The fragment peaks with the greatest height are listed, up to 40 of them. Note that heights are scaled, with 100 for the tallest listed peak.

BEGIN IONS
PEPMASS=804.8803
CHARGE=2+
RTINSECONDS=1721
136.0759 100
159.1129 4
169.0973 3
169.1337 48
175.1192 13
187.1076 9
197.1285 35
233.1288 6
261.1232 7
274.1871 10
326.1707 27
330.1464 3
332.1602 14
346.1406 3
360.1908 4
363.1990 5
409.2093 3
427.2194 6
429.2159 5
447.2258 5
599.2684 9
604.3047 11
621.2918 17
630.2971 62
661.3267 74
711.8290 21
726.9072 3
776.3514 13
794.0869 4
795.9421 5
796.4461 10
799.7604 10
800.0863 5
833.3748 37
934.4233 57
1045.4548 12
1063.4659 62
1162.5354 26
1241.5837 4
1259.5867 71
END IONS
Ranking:
1. VSYPVETGDGPGSSTR	99%
Theoretical neutral mass: 1607.7427 Da; Precursor error: +2.1 ppm; Explained intensity: 93%; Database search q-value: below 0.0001; Protein match: N-acetyltransferase domain-containing protein (FRAAL4900, Q0RG48); Protein's organism: Frankia alni; Observed mass: 1607.746 Da; Residues whose order the peaks leave open: V1-S2, P11-S13, S14-T15
Annotation:
* 136.0759 = imm. Y
* 661.3267 = y7+
* 1259.5867 = y13+
* 1063.4659 = y11+
* 630.2971 = y13++
* 934.4233 = y10+
* 169.1337 = internal-PV-CO
* 833.3748 = y9+
* 197.1285 = internal-PV
* 326.1707 = internal-PVE
* 1162.5354 = y12+
* 711.8290 = y14++
* 621.2918 = y13-H2O++
* 332.1602 = b3-H2O+
* 776.3514 = y8+
* 175.1192 = y1+
* 1045.4548 = y11-H2O+
* 604.3047 = y6+
* 599.2684 = internal-PVETGD
* 187.1076 = b2+
* 261.1232 = internal-YP
* 427.2194 = internal-PVET
* 233.1288 = internal-YP-CO
* 429.2159 = b4-H2O+
* 363.1990 = y3+
* 447.2258 = b4+
* 159.1129 = a2+
* 1241.5837 = y13-H2O+
* 360.1908 = internal-YPV
* 169.0973 = b2-H2O+

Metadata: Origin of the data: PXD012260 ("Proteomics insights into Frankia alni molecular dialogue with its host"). The sample analysed here came from Frankia alni ACN14a. The sample: strain: ACN14a. Digestion of the proteins employed trypsin. Tandem mass spectra were obtained on Q Exactive.